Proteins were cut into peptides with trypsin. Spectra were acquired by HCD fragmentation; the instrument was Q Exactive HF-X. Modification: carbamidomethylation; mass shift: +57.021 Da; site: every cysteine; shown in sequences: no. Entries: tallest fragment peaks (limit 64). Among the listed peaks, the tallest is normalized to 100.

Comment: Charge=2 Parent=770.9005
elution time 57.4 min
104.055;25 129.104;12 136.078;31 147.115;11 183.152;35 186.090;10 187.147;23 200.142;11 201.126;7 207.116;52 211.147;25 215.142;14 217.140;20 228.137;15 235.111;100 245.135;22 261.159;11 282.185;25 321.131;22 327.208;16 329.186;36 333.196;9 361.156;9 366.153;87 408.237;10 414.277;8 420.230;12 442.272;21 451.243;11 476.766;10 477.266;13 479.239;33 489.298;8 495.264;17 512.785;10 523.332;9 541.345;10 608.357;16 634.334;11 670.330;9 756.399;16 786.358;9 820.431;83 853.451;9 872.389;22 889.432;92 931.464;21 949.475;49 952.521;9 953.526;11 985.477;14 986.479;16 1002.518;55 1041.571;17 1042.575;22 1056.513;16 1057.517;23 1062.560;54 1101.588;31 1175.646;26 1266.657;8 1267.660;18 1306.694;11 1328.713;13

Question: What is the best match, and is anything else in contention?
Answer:
- AYMLIEPDLSFNK, 0.99

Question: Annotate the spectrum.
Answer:
M immonium: 104.055
y1-H2O: 129.104
Y immonium: 136.078
y1: 147.115
int LS: 201.126
a2: 207.116
int ML-CO: 217.140
b2: 235.111
int ML: 245.135
y2: 261.159
b3: 366.153
a4: 451.243
b4: 479.239
y4: 495.264
y7: 820.431
y8-H2O: 931.464
y8: 949.475
y9: 1062.560
y10: 1175.646
y11: 1306.694

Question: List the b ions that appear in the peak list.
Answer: b2, b3 and b4.